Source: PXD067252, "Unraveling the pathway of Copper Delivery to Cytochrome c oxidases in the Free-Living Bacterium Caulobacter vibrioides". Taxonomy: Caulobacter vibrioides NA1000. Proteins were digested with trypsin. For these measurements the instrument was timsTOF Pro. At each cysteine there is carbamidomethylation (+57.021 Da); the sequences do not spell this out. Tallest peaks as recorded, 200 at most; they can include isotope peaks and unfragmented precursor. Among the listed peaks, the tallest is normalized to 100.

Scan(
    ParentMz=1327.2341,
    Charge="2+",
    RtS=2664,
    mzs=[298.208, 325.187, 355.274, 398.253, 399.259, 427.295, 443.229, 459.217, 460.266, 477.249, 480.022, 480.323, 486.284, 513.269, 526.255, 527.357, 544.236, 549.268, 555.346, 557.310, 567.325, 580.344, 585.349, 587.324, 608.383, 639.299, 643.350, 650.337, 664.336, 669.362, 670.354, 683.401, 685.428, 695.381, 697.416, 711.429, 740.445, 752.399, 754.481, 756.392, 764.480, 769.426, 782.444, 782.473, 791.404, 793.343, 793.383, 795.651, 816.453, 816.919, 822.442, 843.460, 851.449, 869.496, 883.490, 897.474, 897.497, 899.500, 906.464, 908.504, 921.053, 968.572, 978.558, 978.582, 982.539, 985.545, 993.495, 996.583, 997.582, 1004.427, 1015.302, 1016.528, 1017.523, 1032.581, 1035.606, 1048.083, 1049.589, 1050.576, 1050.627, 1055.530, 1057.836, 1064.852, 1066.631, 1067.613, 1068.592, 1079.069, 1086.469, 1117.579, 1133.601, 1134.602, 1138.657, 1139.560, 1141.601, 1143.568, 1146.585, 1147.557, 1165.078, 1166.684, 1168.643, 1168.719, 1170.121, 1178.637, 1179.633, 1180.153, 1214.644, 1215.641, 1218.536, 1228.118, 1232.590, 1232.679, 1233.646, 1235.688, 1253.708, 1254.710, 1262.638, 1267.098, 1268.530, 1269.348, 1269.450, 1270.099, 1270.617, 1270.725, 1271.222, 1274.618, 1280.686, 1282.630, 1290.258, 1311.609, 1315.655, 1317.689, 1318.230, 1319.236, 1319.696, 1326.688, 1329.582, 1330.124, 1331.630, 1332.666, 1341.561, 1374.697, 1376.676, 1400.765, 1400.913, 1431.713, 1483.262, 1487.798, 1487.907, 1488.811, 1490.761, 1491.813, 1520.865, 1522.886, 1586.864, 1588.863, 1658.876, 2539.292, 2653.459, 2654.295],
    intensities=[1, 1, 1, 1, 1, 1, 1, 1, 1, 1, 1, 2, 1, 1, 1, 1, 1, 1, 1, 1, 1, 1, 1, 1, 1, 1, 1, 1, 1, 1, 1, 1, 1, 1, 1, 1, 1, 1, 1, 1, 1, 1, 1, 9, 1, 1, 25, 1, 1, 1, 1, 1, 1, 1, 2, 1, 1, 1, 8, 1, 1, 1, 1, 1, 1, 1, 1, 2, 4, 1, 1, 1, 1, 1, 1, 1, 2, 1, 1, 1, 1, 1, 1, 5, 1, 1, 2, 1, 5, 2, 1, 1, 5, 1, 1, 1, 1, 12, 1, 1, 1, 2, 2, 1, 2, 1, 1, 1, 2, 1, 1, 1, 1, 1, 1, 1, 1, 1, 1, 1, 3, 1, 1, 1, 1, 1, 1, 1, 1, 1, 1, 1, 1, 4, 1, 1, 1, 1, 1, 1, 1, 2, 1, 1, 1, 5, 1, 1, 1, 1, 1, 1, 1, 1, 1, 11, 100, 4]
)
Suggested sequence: IIATVGQVDVAVSPAVGGIIPGYETAR, probability 99%
Mods: none | Calculated monoisotopic mass: 2652.4487 Da | Mass error: +1.9 ppm | Neutral mass: 2652.454 Da | Order taken from the database: I1-A3, V5-G6, P14-A15, G17-I19, P21-G22, Y23-R27
Marked peaks:
639.299	y5
793.383	y7
906.464	y8
1133.601	y11
1232.679	y12
1400.765	y14
1487.798	y15
1586.864	y16
1178.637	y24^2+
298.208	b3
399.259	b4
555.346	b6
683.401	b7
782.473	b8
897.497	b9
996.583	b10
1067.613	b11
1166.684	b12
1253.708	b13
1520.865	b16
459.217	y4-NH3
1214.644	y12-H2O
643.350	y13-H2O^2+
1170.121	y24-NH3^2+
480.323	b5-H2O
764.480	b8-H2O
978.558	b10-H2O
1049.589	b11-H2O
1050.576	b11-NH3
1235.688	b13-H2O
527.357	a6
754.481	a8
1318.230	precursor-H2O^2+
2653.459	precursor
325.187	int PAVG
1134.602	y11 M+1
1215.641	y12-H2O M+1
1254.710	b13 M+1
1488.811	y15 M+1